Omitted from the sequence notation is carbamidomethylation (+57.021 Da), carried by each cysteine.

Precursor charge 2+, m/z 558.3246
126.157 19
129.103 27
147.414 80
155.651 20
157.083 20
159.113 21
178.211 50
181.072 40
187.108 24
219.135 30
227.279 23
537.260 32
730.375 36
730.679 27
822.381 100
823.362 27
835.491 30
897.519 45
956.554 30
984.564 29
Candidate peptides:
1) LVRPQTTTSL [low, 60%]
Measured neutral mass: 1114.635 Da
Interpreted peaks:
  219.135 y2+
  897.519 b8+
  984.564 b9+
  730.375 y7-NH3+
  956.554 a9+

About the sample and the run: Species in the dataset: Spodoptera frugiperda and Trichoplusia ni. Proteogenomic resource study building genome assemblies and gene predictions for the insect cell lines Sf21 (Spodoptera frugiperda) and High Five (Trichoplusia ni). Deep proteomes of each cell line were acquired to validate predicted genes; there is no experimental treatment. Experimental condition: strain: High Five; material: cells; extract: tryptic peptides, high pH reversed-phase prefractionated; method: MaxQuant Andromeda peak list, HCD FTMS. Protease for the digest: trypsin. Charge deconvolution was applied to those fragments whose charge was readable.